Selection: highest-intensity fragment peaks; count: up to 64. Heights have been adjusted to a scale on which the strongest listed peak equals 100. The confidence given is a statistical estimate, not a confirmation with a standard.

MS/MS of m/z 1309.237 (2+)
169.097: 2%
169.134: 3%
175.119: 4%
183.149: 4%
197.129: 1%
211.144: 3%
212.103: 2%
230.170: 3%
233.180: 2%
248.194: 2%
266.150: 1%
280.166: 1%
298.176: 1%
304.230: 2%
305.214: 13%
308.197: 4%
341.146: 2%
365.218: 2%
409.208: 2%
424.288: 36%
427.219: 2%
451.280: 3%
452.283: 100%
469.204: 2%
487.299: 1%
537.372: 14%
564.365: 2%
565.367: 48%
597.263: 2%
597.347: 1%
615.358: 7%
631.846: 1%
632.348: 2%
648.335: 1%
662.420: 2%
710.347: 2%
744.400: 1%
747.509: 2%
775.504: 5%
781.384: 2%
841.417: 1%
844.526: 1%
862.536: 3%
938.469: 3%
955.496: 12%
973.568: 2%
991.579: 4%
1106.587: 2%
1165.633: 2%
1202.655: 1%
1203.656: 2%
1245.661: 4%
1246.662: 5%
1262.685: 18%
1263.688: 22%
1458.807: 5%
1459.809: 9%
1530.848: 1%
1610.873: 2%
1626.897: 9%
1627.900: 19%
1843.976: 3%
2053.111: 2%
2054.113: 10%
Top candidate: [TMTpro]-FIPLSEPAPVPPIPNEQQLAR - firm
Theoretical neutral mass: 2616.4600 Da
Matched intensity: 87%
Bonds covered: 14 of 20
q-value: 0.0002
Neutral mass: 2616.459 Da
Peak annotations: internal-PA at 169.097, internal-PV-CO at 169.134, y(1) at 175.119, internal-IP-CO at 183.149, internal-PV at 197.129, internal-IP at 211.144, internal-PN at 212.103, internal-PAP at 266.150, internal-PLS-H2O at 280.166, internal-PLS at 298.176, cleaved tag at 305.214, internal-PPI at 308.197, internal-PNE at 341.146, internal-PAPV at 365.218, a(1) at 424.288, internal-PLSE at 427.219, b(1) at 452.283, internal-PNEQ at 469.204, y(4) at 487.299, a(2) at 537.372, b(2) at 565.367, internal-PNEQQ at 597.263, y(5) at 615.358, y(11)++ at 631.846, y(11)++ isotope at 632.348, internal-PPIPNE at 648.335, b(3) at 662.420, internal-PNEQQL at 710.347, y(6) at 744.400, a(4) at 747.509, b(4) at 775.504, y(7)-NH3 at 841.417, b(5)-H2O at 844.526, b(5) at 862.536, y(8)-NH3 at 938.469, y(8) at 955.496, b(6)-H2O at 973.568, b(6) at 991.579, y(10) at 1165.633, y(11)-NH3 at 1245.661, y(11)-NH3 isotope at 1246.662, y(11) at 1262.685, y(11) isotope at 1263.688, y(13) at 1458.807, y(13) isotope at 1459.809, y(15) at 1626.897, y(19) at 2053.111

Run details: organism=Rattus norvegicus. Recorded for this sample: material: whole brain. Proteins were subjected to digestion with trypsin. Instrument = Orbitrap Fusion; fragmentation = HCD.